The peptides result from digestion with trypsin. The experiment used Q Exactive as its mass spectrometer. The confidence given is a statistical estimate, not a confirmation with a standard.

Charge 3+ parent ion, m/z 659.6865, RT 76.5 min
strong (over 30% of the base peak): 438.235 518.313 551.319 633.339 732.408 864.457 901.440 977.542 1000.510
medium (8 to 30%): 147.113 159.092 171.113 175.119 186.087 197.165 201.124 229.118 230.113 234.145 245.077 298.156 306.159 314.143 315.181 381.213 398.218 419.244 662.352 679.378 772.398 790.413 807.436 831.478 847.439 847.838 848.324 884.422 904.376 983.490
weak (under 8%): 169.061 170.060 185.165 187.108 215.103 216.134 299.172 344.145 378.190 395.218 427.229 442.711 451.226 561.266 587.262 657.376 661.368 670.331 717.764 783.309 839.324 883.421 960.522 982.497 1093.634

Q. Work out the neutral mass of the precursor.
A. The m/z less the proton mass (1.00728), all multiplied by 3, is 1976.038 Da.

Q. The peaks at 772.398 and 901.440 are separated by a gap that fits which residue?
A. The residue mass of glutamate (E) is 129.043, which matches the gap of 129.042.

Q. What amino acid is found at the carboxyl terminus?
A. It is lysine (K).

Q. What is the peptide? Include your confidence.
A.
* WKTQLDEVLGQQIGFSK [99%]

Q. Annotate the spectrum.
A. y1 at 147.113, imm(W) at 159.092, int. LG at 171.113, int. GQ at 186.087, int. LD-CO at 201.124, y2-H2O at 216.134, int. LD at 229.118, int. TQ at 230.113, y2 at 234.145, int. DE at 245.077, b2-NH3 at 298.156, int. LGQ at 299.172, b2 at 315.181, int. DEV at 344.145, b6-NH3++ at 378.190, y3 at 381.213, y7-H2O++ at 395.218, b3-H2O at 398.218, int. LGQQ at 427.229, y4 at 438.235, b7-NH3++ at 442.711, b7++ at 451.226, y5 at 551.319, b5 at 657.376, y6-H2O at 661.368, y6-NH3 at 662.352, y6 at 679.378, b6 at 772.398, y7-NH3 at 790.413, y7 at 807.436, y8-NH3 at 847.439, y8 at 864.457, b7-NH3 at 884.422, b7 at 901.440, y9-NH3 at 960.522, y9 at 977.542, b8-H2O at 982.497, b8-NH3 at 983.490, b8 at 1000.510

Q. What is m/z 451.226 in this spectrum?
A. m/z: 451.226 | Ion: b7++ | Description: the first 7 residues (WKTQLDE), charge 2+

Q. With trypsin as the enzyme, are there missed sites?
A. The sequence shows 1: after K2.